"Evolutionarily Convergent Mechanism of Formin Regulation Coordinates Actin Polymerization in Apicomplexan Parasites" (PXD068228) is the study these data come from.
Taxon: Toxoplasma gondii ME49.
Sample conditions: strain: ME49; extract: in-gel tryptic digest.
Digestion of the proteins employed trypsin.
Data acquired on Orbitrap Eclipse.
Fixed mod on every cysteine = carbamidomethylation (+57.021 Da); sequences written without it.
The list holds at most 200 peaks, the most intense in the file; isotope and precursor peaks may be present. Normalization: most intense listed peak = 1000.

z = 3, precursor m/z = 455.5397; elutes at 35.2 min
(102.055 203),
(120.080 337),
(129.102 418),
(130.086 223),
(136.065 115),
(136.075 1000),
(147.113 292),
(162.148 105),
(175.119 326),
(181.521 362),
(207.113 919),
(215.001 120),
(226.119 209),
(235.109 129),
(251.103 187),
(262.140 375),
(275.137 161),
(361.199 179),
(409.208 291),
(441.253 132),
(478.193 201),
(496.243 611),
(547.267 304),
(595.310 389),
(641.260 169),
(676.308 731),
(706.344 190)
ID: DKSM(+15.99)YEVSFDK
Confidence: 99%
PTMs: oxidation on M4
Molecular formula: C59H89N13O22S
Intensity explained: 69%
Source protein: Eukaryotic porin, putative (TGME49_218280, A0A125YIH2)
Location: 275-285
Precursor neutral mass: 1363.597 Da
Stretches of unproven order: D1-M4
What each peak is:
- 147.113: y1
- 262.140: y2
- 409.208: y3
- 496.243: y4
- 595.310: y5
- 478.193: b4
- 641.260: b5
- 129.102: y1-H2O
- 130.086: y1-NH3
- 706.344: y6-H2O
- 226.119: b2-H2O
- 207.113: int. SF-CO
- 235.109: int. SF
- 102.055: E immonium
- 120.080: F immonium
- 136.075: Y immonium